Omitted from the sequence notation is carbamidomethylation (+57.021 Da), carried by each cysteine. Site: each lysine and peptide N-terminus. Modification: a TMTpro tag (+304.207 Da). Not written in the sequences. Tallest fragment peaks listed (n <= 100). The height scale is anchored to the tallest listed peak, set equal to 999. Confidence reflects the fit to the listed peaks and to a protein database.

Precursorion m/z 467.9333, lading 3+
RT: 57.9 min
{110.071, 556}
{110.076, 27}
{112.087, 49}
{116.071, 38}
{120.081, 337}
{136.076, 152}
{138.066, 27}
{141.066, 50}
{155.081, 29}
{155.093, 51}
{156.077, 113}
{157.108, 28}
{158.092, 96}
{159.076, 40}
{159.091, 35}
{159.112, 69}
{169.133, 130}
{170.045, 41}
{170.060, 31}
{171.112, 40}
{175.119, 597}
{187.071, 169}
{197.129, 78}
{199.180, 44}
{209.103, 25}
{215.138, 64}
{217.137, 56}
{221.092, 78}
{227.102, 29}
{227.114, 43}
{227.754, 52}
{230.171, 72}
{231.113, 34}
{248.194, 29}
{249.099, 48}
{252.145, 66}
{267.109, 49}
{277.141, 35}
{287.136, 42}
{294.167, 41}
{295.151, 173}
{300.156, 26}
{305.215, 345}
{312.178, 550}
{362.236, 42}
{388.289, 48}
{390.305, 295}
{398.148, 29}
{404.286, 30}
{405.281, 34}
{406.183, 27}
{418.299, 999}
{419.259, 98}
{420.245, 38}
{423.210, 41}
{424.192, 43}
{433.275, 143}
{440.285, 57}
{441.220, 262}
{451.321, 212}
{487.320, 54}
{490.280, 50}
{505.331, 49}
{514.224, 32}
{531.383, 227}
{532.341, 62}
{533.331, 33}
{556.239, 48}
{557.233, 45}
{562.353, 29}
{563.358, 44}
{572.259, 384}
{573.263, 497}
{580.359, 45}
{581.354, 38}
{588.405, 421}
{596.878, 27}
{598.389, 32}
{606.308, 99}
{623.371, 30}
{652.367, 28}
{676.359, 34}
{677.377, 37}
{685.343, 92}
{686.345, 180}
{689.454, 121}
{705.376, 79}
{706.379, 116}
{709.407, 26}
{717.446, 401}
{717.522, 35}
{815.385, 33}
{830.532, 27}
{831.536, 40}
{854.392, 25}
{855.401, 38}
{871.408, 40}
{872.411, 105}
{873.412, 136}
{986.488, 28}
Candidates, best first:
1. LLGEIMEHR (prob. 99%)
Modifications: only the fixed ones
Calculated mass: 1400.7771 Da
Share of listed intensity explained: 57%
Species: Homo sapiens
Precursor neutral mass: 1400.778 Da
Order not shown by the fragments: none
Identified fragments: y1+ (175.119), y2+ (312.178), y3+ (441.220), y4+ (572.259), y5+ (685.343), y7+ (871.408), b1+ (418.299), b2+ (531.383), b3+ (588.405), b4+ (717.446), b5+ (830.532), y1-H2O+ (157.108), y1-NH3+ (158.092), y2-H2O+ (294.167), y2-NH3+ (295.151), y3-H2O+ (423.210), y3-NH3+ (424.192), a1+ (390.305), a4+ (689.454), int(GE-CO) (159.076), int(LG) (171.112), int(GE) (187.071), int(EH-H2O) (249.099), int(EH) (267.109), int(LGE) (300.156), int(MEH) (398.148), immonium H (110.071), immonium R-NH3 (112.087), intact tag (305.215)

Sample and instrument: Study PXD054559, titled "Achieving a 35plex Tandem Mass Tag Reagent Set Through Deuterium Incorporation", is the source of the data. Sample source (organism): Homo sapiens. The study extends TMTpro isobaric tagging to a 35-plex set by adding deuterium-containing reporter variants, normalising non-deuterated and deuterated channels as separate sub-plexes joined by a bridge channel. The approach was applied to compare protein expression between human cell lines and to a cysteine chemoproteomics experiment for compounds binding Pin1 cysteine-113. The sample: material: cells. For digestion, trypsin was used. MS/MS fragmentation: HCD.